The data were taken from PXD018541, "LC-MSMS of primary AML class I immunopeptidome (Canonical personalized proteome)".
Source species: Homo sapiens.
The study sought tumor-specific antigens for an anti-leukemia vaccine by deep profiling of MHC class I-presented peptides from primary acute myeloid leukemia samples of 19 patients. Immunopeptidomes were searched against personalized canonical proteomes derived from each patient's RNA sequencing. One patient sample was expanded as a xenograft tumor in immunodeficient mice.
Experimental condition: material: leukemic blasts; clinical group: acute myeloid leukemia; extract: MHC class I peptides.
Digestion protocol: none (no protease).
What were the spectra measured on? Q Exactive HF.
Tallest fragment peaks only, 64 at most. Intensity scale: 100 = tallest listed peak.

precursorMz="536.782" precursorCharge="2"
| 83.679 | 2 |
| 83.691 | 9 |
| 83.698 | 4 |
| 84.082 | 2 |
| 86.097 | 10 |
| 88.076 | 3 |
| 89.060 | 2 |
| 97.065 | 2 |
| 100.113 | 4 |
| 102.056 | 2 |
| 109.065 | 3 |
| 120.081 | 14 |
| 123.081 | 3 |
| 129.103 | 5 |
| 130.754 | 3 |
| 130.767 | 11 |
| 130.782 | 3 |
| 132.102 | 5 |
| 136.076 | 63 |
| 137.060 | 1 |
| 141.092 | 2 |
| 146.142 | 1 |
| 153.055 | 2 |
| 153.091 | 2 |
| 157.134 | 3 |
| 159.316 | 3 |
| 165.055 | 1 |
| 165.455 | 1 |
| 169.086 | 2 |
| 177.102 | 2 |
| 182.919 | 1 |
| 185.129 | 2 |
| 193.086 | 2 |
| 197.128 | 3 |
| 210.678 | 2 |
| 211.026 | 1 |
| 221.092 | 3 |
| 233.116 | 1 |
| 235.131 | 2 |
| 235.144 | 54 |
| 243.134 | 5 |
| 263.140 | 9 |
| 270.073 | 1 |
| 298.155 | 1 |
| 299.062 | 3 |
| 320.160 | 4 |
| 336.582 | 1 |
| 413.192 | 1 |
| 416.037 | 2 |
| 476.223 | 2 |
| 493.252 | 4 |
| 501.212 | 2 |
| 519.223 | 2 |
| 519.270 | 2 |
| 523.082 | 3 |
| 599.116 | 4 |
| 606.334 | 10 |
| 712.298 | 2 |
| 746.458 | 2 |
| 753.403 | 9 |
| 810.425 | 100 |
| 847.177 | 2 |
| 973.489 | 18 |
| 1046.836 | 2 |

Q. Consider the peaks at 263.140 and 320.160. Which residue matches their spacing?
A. Here the gap is 57.020, a match for glycine (G) with its residue mass of 57.021.

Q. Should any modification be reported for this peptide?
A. No modification to report.

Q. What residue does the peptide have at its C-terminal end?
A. Leucine or isoleucine, written L/I.

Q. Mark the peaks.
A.
- y1, 132.102
- y5, 606.334
- y6, 753.403
- y7, 810.425
- y8, 973.489
- b2, 263.140
- b3, 320.160
- a2, 235.144
- internal YG, 221.092
- imm L/I, 86.097
- imm F, 120.081
- imm Y, 136.076

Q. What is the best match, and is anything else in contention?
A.
#1 VYGFMMLVL, 0.95

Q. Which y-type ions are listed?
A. y1, y5, y6, y7 and y8.

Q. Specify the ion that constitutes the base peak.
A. m/z 810.425 is labelled y7, which refers to the last 7 residues (GFMMLVL), charge 1+.